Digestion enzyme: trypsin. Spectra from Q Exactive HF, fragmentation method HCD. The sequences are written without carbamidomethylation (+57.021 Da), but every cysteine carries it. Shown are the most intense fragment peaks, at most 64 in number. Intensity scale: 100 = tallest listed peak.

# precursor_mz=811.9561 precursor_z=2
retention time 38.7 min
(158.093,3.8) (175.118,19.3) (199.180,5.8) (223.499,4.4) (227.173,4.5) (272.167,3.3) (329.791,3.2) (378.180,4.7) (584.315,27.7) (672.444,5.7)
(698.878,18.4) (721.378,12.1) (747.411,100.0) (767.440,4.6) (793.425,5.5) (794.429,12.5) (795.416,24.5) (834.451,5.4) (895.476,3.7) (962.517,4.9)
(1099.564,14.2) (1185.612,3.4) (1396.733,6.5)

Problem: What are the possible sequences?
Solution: ILPSIHQLHPTNPR
Confidence in the match: very strong
Runners-up: none found

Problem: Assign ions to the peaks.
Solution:
* 158.093 = y1-NH3
* 175.118 = y1
* 199.180 = a2
* 227.173 = b2
* 272.167 = y2
* 584.315 = y5
* 698.878 = y12^2
* 721.378 = y6
* 834.451 = y7
* 962.517 = y8
* 1099.564 = y9
* 1396.733 = y12

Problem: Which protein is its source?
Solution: HAUS augmin-like complex subunit 5 (Haus5, Q9D786), residues 476 to 489.

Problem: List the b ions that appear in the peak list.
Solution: b2.

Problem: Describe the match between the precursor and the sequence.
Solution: Since the calculated m/z is 811.9599, the error works out to -4.7 ppm.

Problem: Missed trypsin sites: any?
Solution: There are none.